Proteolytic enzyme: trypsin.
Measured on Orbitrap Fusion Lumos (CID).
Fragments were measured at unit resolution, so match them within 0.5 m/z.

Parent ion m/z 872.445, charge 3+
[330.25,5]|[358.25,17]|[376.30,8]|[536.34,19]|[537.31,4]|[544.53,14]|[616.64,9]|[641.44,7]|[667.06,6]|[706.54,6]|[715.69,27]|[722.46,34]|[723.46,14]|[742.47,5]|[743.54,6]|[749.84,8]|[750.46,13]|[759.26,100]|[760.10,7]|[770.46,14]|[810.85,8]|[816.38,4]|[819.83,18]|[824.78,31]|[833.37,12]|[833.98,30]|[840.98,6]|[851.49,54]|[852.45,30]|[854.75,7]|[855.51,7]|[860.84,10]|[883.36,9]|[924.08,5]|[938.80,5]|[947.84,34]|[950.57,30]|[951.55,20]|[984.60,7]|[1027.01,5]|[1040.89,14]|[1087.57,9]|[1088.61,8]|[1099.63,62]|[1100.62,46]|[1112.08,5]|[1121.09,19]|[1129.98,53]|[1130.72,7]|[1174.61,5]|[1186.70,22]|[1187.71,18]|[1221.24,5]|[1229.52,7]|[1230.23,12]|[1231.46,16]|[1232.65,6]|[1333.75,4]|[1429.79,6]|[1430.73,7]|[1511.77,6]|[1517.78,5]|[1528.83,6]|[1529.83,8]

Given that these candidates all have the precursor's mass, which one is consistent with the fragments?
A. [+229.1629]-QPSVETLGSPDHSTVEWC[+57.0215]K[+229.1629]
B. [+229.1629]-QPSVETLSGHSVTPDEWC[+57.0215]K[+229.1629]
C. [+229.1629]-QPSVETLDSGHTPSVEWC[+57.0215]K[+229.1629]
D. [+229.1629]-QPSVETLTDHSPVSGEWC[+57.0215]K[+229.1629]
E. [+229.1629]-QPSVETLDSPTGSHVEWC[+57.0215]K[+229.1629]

Option E: [+229.1629]-QPSVETLDSPTGSHVEWC[+57.0215]K[+229.1629]. The matched b and y ions number 15 for A, 13 for B, 20 for C, 15 for D and 27 for E.

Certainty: 99%
Peak identities: {"376.30": "y1", "536.34": "y2", "722.46": "y3", "851.49": "y4", "950.57": "y5", "1087.57": "y6", "544.53": "y6 2+", "1174.61": "y7", "667.06": "y9 2+", "1429.79": "y10", "715.69": "y10 2+", "759.26": "y11 2+", "816.38": "y12 2+", "1129.98": "y18 2+", "358.25": "b1", "641.44": "b4", "770.46": "b5", "984.60": "b7", "1099.63": "b8", "1186.70": "b9", "1528.83": "b13", "883.36": "b15 2+", "947.84": "b16 2+", "1040.89": "b17 2+", "706.54": "y10-H2O 2+", "1511.77": "b13-NH3", "330.25": "a1", "742.47": "a5", "833.37": "b14 2+ or y4-H2O", "537.31": "y2 M+1", "723.46": "y3 M+1", "852.45": "y4 M+1", "951.55": "y5 M+1", "1100.62": "b8 M+1", "1187.71": "b9 M+1"}